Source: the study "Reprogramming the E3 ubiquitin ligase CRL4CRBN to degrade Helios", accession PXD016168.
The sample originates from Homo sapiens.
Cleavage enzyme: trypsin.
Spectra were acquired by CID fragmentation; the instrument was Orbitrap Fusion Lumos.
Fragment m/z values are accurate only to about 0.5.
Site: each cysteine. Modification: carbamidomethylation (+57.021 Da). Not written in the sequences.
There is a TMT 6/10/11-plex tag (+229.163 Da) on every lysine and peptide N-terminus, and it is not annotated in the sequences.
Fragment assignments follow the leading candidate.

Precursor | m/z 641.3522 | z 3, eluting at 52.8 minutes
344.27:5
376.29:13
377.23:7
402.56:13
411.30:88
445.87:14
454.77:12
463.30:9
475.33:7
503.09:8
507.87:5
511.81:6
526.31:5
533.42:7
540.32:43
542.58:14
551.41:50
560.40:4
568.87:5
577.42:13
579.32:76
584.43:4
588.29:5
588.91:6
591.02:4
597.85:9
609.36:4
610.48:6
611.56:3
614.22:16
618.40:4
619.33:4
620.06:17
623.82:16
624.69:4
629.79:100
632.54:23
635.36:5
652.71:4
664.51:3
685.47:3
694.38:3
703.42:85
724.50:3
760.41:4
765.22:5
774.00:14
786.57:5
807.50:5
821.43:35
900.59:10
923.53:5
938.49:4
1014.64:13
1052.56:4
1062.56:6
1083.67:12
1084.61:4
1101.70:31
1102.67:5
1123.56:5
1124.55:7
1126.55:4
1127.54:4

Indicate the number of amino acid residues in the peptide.
Number of residues: 13.

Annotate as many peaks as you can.
y5^2 at 411.30, b8^2 at 551.41, y5 at 821.43, b8 at 1101.70, y6-H2O^2 at 445.87, b12^2 at 774.00, b8-H2O^2 at 542.58, b7 at 1014.64, y1 at 376.29, y3 at 577.42, y6^2 at 454.77, b8-H2O at 1083.67, b6 at 900.59, y2 at 463.30, y7^2 at 511.81, b5 at 786.57, b7^2 at 507.87, y8^2 at 568.87, b8 isotope at 1102.67, y9^2 at 619.33, b3 at 584.43, b4 at 685.47, y4 at 724.50

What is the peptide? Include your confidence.
LLQTTNNSPM[+15.9949]NSK (secure)

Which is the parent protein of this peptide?
GTP-binding protein 1 (GTPBP1, O00178), residues 573 to 585.